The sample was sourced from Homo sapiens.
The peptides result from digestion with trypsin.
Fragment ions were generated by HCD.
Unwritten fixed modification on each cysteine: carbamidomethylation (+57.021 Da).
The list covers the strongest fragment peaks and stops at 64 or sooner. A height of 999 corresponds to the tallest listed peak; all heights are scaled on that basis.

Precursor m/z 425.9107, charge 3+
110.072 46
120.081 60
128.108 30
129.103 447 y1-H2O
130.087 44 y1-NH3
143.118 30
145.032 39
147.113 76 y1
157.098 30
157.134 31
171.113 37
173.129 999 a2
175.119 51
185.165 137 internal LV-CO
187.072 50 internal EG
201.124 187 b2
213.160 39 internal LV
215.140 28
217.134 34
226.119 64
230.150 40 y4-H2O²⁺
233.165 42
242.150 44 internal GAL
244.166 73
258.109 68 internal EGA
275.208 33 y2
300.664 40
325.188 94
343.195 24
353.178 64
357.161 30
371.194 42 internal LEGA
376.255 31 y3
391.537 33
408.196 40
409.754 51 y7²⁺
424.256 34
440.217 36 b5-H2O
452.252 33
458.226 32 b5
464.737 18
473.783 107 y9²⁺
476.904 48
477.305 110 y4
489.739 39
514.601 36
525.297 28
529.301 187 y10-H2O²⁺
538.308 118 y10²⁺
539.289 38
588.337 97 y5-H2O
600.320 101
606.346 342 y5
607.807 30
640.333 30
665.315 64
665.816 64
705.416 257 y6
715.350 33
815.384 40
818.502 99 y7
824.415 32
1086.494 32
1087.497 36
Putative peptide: SLEGALVQ[Deamidated]TTKK 0.99
Modifications: deamidation on Q8; Chemical formula: C55H98N14O20; Theoretical neutral mass: 1274.7082 Da; Error: +1.6 ppm; Explained intensity: 69%; Bond coverage: 9 of 11; Protein: Baculoviral IAP repeat-containing protein 8 (BIRC8, Q96P09); Observed mass: 1274.710 Da